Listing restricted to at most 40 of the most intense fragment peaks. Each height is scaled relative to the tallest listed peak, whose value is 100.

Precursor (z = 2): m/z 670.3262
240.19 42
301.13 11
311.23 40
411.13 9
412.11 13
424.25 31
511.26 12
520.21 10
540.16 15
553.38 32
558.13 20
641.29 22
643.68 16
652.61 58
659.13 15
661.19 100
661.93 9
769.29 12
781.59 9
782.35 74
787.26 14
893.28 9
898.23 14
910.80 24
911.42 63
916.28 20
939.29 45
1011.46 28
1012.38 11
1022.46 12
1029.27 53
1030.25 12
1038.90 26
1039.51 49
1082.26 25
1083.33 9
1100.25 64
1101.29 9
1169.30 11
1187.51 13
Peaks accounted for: 424.25 (y3 +NYK); 553.38 (y4 +E); 911.42 (y8); 787.26 (b8); 916.28 (b9 +E); 411.13 (b4-H2O); 412.11 (b4-NH3); 769.29 (b8-H2O); 661.19 (prec-H2O++)
Match: NSLNLASSENYK (prob. 90%)
Mods: none
Chemical formula: C56H90N16O22
Intensity explained: 28%

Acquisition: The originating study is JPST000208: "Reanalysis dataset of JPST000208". Species: Homo sapiens. Cleaved with trypsin. Measured on LTQ Orbitrap Velos. Fragment masses are of low resolution, good to about 0.5 m/z.